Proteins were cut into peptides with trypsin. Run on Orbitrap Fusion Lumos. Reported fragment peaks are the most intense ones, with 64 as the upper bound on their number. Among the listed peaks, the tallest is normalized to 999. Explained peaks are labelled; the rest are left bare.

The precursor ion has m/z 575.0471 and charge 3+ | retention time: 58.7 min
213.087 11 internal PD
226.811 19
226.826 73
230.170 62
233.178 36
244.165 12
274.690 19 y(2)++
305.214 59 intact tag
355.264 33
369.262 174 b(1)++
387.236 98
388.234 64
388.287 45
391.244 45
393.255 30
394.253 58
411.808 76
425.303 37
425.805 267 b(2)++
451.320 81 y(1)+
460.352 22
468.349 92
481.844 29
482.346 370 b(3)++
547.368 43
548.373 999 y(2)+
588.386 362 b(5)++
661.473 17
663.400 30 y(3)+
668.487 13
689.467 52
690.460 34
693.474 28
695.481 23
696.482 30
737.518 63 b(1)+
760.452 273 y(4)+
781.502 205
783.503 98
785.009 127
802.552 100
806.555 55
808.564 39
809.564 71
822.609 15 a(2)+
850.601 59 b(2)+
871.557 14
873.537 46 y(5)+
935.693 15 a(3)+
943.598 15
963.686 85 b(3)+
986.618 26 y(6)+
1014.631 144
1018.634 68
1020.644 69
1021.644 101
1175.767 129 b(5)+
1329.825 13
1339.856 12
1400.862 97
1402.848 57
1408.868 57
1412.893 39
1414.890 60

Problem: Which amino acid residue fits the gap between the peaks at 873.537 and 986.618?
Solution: The spacing comes out at 113.081. That corresponds to leucine or isoleucine (L/I), residue mass 113.084.

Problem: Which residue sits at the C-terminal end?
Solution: K = lysine.

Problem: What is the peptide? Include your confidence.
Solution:
  [+304.2071]-K[+304.2071]ILPDPK[+304.2071] (confidence 0.99)

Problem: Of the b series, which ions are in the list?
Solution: b1, b2, b3 and b5.

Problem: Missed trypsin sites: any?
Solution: 1 missed: after K1.

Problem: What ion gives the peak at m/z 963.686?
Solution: The peak at m/z 963.686 belongs to b(3)+, i.e. the first 3 residues (KIL), charge 1+.

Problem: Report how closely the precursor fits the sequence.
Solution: The error is -1.8 ppm, given a calculated m/z of 575.0481.